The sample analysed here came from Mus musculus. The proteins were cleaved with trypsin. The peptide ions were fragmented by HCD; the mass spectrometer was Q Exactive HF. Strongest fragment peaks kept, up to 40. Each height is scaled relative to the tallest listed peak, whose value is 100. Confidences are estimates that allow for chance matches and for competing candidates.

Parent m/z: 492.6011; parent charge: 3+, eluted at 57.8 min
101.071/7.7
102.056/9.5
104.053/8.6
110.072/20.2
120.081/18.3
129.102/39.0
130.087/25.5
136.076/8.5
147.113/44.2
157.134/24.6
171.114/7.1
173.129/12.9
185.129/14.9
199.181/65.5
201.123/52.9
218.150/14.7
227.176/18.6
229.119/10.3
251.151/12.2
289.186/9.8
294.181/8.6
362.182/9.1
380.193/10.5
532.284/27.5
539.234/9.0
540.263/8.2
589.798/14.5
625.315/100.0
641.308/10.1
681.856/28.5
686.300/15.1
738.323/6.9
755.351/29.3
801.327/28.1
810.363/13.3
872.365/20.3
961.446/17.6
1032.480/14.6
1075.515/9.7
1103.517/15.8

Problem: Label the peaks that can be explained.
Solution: 147.113 (y1 +K), 218.150 (y2 +A), 289.186 (y3 +A), 532.284 (y10++), 589.798 (y11++ +D), 625.315 (y12++ +A), 681.856 (y13++ +L), 227.176 (b2 +LL), 129.102 (y1-H2O), 130.087 (y1-NH3), 201.123 (y2-NH3), 199.181 (a2), 157.134 (internal LA-CO), 185.129 (internal LA), 229.119 (internal VE), 102.056 (immonium E), 104.053 (immonium M)

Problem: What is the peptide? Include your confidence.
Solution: LLADSTARMVEAAK (near certain, 99%)

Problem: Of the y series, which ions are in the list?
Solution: y1, y2, y3, y10, y11, y12 and y13.

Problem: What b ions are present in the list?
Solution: b2.